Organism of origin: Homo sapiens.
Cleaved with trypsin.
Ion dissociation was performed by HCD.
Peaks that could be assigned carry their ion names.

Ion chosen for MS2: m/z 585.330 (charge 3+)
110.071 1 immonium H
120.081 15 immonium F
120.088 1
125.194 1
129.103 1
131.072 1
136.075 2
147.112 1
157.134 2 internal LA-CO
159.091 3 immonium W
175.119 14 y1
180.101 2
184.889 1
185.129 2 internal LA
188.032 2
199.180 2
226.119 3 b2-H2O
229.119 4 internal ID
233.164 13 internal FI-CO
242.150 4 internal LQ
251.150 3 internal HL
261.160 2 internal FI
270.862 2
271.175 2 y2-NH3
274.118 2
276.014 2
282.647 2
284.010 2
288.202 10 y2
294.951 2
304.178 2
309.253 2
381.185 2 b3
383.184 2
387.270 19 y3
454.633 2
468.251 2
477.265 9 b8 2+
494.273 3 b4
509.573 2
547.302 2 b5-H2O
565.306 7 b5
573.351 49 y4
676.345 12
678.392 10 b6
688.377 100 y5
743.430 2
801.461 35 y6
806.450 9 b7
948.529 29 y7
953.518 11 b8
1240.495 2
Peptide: DKHLALQFIDWVLR [0.99]
Monoisotopic mass: 1752.9675 Da; Share of listed intensity explained: 87%; Bonds covered: 11 of 13; Species: Homo sapiens; Precursor neutral mass: 1752.968 Da; Order not shown by the fragments: D1-H3